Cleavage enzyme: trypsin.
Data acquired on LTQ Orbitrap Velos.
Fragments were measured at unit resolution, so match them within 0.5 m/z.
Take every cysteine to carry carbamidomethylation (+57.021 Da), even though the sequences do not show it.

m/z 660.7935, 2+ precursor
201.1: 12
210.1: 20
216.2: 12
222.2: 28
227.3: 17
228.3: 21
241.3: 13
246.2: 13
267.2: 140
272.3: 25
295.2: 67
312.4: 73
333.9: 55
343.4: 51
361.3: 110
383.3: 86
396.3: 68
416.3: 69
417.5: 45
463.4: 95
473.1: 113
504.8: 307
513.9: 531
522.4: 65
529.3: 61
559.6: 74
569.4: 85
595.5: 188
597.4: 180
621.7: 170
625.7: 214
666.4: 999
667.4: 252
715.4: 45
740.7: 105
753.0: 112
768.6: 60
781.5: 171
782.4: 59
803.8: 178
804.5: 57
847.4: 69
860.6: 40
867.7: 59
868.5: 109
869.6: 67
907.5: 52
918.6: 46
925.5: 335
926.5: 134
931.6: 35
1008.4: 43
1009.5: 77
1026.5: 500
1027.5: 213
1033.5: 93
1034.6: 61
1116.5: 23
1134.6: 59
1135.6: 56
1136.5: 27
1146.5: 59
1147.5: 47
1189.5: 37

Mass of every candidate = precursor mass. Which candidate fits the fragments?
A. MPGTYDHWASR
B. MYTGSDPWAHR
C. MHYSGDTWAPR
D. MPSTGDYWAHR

MYTGSDPWAHR, labeled B. Match counts for b and y ions: 3 for A, 17 for B, 7 for C and 9 for D.

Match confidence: 99%
Annotation:
y5	666.4
y9^2	513.9
y9	1026.5
y8	925.5
y9-H2O^2	504.8
y5 iso1	667.4
y9 iso1	1027.5
y10^2	595.5
y6	781.5
a2	267.2
y8 iso1	926.5
y7	868.5
y8^2	463.4
y3	383.3
y4	569.4
y2	312.4
b3	396.3
y7 iso1	869.6
b5-H2O	522.4
y6 iso1	782.4
b10	1146.5
y5^2	333.9
y8-H2O	907.5
b10 iso1	1147.5
y10	1189.5